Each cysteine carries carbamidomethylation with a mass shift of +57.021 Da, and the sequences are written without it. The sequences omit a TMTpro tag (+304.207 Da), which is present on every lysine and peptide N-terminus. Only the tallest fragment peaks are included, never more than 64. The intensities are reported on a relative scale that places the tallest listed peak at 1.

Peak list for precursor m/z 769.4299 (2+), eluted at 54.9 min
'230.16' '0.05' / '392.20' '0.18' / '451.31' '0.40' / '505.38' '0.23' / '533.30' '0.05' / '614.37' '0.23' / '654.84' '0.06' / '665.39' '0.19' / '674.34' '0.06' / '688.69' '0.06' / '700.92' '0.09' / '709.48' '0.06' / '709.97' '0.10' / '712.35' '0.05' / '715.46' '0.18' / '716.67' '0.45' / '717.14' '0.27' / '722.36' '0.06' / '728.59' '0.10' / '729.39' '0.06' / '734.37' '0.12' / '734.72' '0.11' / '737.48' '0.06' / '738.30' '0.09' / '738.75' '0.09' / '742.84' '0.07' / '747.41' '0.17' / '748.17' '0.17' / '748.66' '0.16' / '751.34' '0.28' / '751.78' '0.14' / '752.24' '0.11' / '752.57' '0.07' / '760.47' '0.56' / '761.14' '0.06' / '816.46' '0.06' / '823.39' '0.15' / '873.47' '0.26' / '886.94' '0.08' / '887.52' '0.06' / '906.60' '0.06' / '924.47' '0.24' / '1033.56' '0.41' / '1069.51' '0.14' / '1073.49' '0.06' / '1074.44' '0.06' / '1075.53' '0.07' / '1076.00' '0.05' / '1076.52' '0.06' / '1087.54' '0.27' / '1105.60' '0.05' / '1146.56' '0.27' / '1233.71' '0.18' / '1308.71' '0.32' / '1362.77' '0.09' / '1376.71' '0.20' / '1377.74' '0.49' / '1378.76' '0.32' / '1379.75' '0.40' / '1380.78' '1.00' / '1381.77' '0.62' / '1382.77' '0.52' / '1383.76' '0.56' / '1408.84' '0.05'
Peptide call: SICGTTYK (confidence 99%)
Modified residues: only the fixed ones
Elemental formula: C55[13C]14H114N12[15N]4O20S
Precursor error: -1.0 ppm
Matched intensity: 32%
Bond coverage: 7 of 7
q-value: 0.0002
Protein match: Pyruvate kinase (KY5_5549c, A0A291QGB3)
Position in protein: 102-109
Protein's organism: Streptomyces formicae
Precursor neutral mass: 1536.845 Da
Residues whose order the peaks leave open: none
Identified fragments: 451.31 [y1] | 614.37 [y2] | 715.46 [y3] | 816.46 [y4] | 873.47 [y5] | 1033.56 [y6] | 1146.56 [y7] | 392.20 [b1] | 505.38 [b2] | 665.39 [b3] | 722.36 [b4] | 823.39 [b5] | 924.47 [b6] | 1087.54 [b7] | 906.60 [b6-H2O] | 1069.51 [b7-H2O] | 760.47 [precursor-H2O++]

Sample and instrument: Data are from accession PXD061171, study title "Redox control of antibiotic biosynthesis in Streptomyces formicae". The analysed material came from Streptomyces formicae. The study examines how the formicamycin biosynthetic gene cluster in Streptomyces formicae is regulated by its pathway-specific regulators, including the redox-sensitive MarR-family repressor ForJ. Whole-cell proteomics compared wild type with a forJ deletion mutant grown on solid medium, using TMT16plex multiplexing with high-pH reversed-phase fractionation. Proteolysis: trypsin. Peptides were fragmented with CID and the spectra were recorded on Orbitrap Eclipse. Fragment tolerance: 0.5 m/z.